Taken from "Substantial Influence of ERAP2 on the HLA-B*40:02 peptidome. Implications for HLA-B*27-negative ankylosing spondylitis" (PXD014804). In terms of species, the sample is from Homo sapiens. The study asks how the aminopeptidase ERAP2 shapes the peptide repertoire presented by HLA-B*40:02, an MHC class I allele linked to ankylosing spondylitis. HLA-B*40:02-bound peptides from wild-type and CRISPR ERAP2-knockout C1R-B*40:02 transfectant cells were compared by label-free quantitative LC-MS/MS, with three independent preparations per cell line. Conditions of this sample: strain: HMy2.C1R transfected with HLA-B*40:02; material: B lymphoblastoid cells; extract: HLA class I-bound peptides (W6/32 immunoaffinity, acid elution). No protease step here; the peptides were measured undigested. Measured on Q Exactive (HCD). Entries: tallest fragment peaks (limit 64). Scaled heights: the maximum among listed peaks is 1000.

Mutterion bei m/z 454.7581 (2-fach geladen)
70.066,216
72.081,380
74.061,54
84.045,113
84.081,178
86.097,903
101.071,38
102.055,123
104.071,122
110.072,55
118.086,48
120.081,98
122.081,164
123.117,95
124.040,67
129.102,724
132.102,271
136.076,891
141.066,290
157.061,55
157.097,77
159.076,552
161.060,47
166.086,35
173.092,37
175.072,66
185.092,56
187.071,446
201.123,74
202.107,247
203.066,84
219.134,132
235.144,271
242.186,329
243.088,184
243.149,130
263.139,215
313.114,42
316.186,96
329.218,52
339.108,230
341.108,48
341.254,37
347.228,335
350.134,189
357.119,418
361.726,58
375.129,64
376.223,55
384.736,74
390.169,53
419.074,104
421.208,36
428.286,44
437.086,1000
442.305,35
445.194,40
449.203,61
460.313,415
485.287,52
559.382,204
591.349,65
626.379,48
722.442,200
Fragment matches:
ion	m/z
Imm-L/I	86.10
Imm-Y	136.08
a(2)	159.08
b(2)	187.07
y(4)	460.31
Imm-V	72.08
y(3)	347.23
internal IK	242.19
y(1)	132.10
internal YV-CO	235.14
internal YV	263.14
y(5)	559.38
y(6)	722.44
b(3)	350.13
Imm-K-NH3	84.08
y(2)	219.13
Imm-E	102.06
Imm-E-H2O	84.05
y(2)-H2O	201.12
b(4)	449.20
y(6)++	361.73
internal YVI	376.22
y(3)-H2O	329.22
internal VIKS	428.29
internal VIK	341.25
a(4)	421.21
y(4)-H2O	442.31
Leading candidate: GEYVIKSL
Posterior probability: 0.75
Could also be: GEYVLKSL (0.25)
The I/L forms fit the peaks equally well.